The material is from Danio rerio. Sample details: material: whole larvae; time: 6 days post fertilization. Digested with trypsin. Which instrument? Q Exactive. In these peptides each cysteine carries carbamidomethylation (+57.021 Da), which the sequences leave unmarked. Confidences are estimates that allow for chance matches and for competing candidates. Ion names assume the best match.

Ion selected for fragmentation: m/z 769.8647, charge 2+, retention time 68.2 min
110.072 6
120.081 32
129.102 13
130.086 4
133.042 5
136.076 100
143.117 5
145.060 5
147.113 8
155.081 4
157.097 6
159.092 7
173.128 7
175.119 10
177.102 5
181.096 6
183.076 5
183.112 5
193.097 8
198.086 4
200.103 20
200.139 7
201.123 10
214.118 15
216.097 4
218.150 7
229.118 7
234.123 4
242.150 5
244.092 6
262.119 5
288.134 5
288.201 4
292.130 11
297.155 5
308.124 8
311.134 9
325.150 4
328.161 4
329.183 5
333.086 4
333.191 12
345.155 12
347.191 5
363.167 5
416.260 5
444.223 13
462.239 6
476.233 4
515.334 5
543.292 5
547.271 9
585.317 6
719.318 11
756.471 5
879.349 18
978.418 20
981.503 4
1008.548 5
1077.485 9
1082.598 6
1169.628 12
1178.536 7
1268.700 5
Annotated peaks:
147.113 y1
218.150 y2
347.191 y3
476.233 y4
547.271 y5
719.318 y7
879.349 y8
978.418 y9
1077.485 y10
1178.536 y11
157.097 b2
214.118 b3
130.086 y1-NH3
200.139 y2-H2O
201.123 y2-NH3
329.183 y3-H2O
444.223 b5-H2O
543.292 b6-H2O
129.102 a2
244.092 int GDA
262.119 int GGF
333.086 int CGD
363.167 int GGFT
120.081 F immonium
133.042 C(cam) immonium
Candidate: VGGFTVVCGDAEEAK (very high)
Calculated monoisotopic mass: 1537.7083 Da
Precursor mass error: +4.3 ppm
Backbone bonds with an ion: 12 of 14
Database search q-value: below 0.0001
Residues the ladder does not order: V1-G2, G9-D10